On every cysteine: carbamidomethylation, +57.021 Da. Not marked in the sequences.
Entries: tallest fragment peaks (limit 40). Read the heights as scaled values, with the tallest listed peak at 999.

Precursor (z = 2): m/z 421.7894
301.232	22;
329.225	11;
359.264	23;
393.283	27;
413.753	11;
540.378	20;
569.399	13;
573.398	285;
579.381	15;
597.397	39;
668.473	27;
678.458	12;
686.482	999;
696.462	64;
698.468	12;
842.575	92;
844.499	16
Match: GVLK[hydroxyisobutyryl]IVK
P(correct): 85%
Lower-ranked matches: none
Modified residues: hydroxyisobutyrylation on K4 | Mass error: +0.7 ppm | Matched intensity: 96% | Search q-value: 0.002 | Observed mass: 841.564 Da
Marked peaks:
301.232	22 [?];
329.225	11 [?];
359.264	23 [y3];
393.283	27 [y6^2];
413.753	11 [?];
540.378	20 [int(VLK[hydroxyisobutyryl]I)];
569.399	13 [a5];
573.398	285 [y4];
579.381	15 [b5-H2O];
597.397	39 [b5];
668.473	27 [a6];
678.458	12 [b6-H2O];
686.482	999 [y5];
696.462	64 [b6];
698.468	12 [?];
842.575	92 [precursor];
844.499	16 [?]

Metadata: Derived from Mus musculus. The peptides come from proteins digested with trypsin. Which instrument? timsTOF Pro. Fragment peaks have been charge-reduced to 1+ wherever their charge could be determined.